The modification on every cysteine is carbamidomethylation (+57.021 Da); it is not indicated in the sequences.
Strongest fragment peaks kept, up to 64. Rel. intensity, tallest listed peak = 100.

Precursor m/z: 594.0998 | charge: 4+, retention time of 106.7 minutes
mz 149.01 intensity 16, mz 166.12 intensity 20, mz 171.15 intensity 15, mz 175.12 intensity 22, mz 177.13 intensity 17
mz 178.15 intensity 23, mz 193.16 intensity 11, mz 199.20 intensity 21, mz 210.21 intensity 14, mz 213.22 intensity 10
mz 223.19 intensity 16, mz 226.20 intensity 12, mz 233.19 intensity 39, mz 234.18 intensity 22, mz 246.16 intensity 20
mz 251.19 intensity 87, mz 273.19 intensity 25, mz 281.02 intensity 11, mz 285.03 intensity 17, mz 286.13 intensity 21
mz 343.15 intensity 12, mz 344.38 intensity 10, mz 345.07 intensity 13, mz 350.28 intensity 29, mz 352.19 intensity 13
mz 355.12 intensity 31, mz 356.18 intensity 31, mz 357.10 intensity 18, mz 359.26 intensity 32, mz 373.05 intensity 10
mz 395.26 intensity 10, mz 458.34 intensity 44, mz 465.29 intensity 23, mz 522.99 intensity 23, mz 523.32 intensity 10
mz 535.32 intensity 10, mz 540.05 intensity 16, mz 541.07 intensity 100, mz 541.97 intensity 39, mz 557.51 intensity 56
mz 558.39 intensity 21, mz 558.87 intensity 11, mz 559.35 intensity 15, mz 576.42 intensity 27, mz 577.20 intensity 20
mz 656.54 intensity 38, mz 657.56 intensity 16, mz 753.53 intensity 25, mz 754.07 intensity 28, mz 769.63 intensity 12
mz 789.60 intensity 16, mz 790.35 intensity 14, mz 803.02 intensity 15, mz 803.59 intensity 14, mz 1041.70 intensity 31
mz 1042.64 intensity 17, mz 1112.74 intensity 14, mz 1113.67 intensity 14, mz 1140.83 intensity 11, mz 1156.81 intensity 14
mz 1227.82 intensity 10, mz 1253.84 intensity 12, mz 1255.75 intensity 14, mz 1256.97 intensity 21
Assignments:
175.12 → y1 +R
246.16 → y2 +A
359.26 → y3 +L
458.34 → y4 +V
557.51 → y5 +V
656.54 → y6 +V
769.63 → y7 +L
251.19 → b2 +LH
350.28 → b3 +V
465.29 → b4 +D
753.53 → b13^2
803.02 → b14^2 +V
223.19 → a2
233.19 → b4^2 or b2-18
558.39 → y5 M+1
657.56 → y6 M+1
Match: LHVDPENFRLLGNVLVVVLAR (99%)
PTMs: none; Mass error: +0.4 ppm; Cleavages seen: 11 of 20; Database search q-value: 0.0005; Stretches of unproven order: L1-H2, P5-N13

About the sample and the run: The sample was digested using trypsin. Dissociation method: HCD. Fragment m/z values are accurate only to about 0.5.